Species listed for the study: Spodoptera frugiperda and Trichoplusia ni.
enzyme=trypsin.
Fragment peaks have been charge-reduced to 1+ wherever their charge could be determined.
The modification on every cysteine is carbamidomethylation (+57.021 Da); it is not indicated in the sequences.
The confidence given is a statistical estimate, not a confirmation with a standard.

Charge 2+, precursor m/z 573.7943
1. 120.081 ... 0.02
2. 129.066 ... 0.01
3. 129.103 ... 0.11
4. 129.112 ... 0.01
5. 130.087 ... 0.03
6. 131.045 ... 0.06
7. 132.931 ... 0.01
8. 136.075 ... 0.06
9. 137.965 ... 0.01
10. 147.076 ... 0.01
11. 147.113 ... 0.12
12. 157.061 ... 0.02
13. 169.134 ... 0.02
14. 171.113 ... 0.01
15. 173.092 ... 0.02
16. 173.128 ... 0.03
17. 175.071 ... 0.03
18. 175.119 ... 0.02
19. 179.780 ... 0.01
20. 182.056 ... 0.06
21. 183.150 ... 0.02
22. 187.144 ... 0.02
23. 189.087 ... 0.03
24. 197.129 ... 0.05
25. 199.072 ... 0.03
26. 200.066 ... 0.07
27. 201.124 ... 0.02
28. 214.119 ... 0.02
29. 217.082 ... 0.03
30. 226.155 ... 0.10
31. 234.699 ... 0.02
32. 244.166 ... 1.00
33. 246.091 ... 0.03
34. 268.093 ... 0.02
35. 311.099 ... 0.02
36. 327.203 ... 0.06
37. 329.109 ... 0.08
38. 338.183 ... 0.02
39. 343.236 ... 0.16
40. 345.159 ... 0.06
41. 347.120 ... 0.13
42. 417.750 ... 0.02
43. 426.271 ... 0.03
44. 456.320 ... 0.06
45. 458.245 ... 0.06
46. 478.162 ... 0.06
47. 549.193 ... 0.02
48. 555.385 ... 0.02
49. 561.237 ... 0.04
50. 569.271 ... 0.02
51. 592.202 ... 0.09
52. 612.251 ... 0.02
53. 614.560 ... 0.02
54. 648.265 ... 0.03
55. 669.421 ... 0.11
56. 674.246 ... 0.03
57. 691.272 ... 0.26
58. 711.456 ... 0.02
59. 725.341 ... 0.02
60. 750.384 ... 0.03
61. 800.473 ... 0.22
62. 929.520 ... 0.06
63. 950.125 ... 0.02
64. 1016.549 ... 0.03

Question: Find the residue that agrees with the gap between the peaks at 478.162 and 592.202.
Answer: The difference is 114.040, which corresponds to asparagine (N), residue mass 114.043.

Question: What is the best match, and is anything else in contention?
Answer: (carb)-SSEMNVLVPK, 90%

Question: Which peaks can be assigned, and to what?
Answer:
129.103  y1-H2O+
130.087  y1-NH3+
131.045  b1+
147.113  y1+
169.134  internal-VP-CO
189.087  internal-SE-CO
197.129  internal-VP
199.072  internal-SE-H2O
200.066  b2-H2O+
214.119  internal-NV
217.082  internal-SE
226.155  y2-H2O+
244.166  y2+
246.091  internal-MN
327.203  internal-NVL
329.109  b3-H2O+
343.236  y3+
345.159  internal-MNV
347.120  b3+
426.271  internal-NVLV
456.320  y4+
458.245  internal-MNVL
478.162  b4+
555.385  y5+
592.202  b5+
669.421  y6+
674.246  b6-NH3+
691.272  b6+
800.473  y7+
929.520  y8+
1016.549  y9+

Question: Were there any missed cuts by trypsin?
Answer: None present.

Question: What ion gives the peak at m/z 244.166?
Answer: mz=244.166; ion=y2+; description=the last 2 residues (PK), charge 1+

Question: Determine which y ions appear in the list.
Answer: y1, y2, y3, y4, y5, y6, y7, y8 and y9.

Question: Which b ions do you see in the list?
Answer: b1, b3, b4, b5 and b6.